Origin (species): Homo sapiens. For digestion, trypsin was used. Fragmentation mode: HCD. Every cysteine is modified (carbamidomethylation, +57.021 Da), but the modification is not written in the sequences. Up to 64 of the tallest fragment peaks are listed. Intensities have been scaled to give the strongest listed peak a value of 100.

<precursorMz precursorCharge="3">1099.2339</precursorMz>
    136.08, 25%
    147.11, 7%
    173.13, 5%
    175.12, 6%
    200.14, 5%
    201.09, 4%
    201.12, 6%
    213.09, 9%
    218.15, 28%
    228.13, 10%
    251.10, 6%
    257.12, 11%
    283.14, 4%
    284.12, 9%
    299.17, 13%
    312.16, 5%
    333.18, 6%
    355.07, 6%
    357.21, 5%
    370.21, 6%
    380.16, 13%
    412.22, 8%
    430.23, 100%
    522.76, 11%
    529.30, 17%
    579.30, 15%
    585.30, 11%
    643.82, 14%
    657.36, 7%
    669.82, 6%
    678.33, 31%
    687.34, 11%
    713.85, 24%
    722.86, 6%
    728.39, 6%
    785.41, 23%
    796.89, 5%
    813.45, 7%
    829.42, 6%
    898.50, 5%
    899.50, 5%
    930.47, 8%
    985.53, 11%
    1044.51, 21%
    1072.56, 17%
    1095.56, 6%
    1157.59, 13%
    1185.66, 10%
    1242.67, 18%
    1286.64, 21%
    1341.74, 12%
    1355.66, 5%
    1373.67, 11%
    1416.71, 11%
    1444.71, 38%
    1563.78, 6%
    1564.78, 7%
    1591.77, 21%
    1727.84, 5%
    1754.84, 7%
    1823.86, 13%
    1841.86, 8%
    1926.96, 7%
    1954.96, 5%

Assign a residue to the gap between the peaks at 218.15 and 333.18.
A gap of 115.03 fits aspartate (D), residue mass 115.03.

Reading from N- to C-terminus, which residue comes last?
Lysine [K].

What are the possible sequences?
[+42.0106]-ASLDRPFTNLESAFYSIVGLSSLGAQVPDAK (0.99)

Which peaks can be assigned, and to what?
430.23,y4+
1444.71,b13+
678.33,b12-H2O++
218.15,y2+
136.08,Imm-Y
713.85,b13-H2O++
785.41,y8+
1591.77,b14+
1286.64,b11+
1044.51,b9+
1242.67,y13+
529.30,y5+
1072.56,y11+
579.30,b10++
643.82,b11++
1823.86,b16-H2O+
1157.59,b10+
299.17,internal AQV
1341.74,y14+
585.30,b5+
1416.71,a13+
522.76,b9++
687.34,b12++
1373.67,b12+
985.53,y10+
257.12,internal GAQ
228.13,internal NL
284.12,internal PDA
213.09,internal PD
930.47,b8+
412.22,y4-H2O+
1841.86,b16+
1564.78,a14+ isotope
657.36,y6+
1754.84,b15+
1926.96,a17+
147.11,y1+
201.12,y2-NH3+
333.18,y3+
1563.78,a14+
829.42,b7+
722.86,b13++
370.21,internal LGAQ
251.10,internal YS
728.39,y7+
899.50,y9+ isotope
1954.96,b17+
200.14,y2-H2O+
898.50,y9+
312.16,internal VPD
1355.66,b12-H2O+
357.21,internal SIVG
201.09,b2+

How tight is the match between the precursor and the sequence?
A theoretical m/z of 1099.2330 puts the error at +0.8 ppm.

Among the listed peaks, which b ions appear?
b2, b5, b7, b8, b9, b10, b11, b12, b13, b14, b15, b16 and b17.

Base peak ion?
m/z 430.23 is y4+: the last 4 residues (PDAK), charge 1+.

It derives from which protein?
Dolichyl-diphosphooligosaccharide--protein glycosyltransferase subunit 2 (RPN2, P04844), residues 39 to 69.